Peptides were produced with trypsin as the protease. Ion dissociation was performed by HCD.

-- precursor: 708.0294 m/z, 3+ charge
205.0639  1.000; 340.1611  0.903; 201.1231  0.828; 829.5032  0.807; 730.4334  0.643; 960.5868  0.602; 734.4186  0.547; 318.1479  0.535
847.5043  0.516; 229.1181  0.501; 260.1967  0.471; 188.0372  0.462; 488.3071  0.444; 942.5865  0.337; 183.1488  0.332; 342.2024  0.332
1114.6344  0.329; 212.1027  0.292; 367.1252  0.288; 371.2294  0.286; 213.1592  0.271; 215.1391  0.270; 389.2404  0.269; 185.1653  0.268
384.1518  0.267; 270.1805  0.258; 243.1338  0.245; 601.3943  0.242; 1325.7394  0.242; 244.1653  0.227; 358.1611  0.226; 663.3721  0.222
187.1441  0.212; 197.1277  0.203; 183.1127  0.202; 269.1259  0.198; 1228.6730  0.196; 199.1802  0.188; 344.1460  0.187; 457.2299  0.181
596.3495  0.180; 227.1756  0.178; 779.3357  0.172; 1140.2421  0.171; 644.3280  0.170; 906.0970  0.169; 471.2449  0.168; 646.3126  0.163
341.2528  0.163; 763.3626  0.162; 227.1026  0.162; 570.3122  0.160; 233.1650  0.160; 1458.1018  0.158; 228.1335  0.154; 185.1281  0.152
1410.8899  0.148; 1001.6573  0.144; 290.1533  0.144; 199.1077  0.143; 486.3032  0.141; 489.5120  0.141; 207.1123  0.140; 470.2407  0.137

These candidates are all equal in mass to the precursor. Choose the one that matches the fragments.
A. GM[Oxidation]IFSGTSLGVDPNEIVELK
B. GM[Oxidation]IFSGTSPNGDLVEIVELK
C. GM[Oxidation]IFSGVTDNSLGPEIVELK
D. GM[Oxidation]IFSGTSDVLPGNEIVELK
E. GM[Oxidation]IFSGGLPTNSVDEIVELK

The answer is B. Matched b and y ions by option: 9 for A, 13 for B, 7 for C, 9 for D and 7 for E.

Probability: 99%
Marked peaks: b2 = 205.0639 | y7 = 829.5032 | y6 = 730.4334 | b3 = 318.1479 | y2 = 260.1967 | y4 = 488.3071 | y8 = 942.5865 | int. LVE = 342.2024 | y10 = 1114.6344 | y3-H2O = 371.2294 | y3 = 389.2404 | int. PNGD = 384.1518 | y5 = 601.3943 | y12 = 1325.7394 | y12++ = 663.3721 | int. PNG = 269.1259 | y11 = 1228.6730 | int. DLVE = 457.2299 | b8-H2O = 779.3357 | int. EIVE = 471.2449 | a3 = 290.1533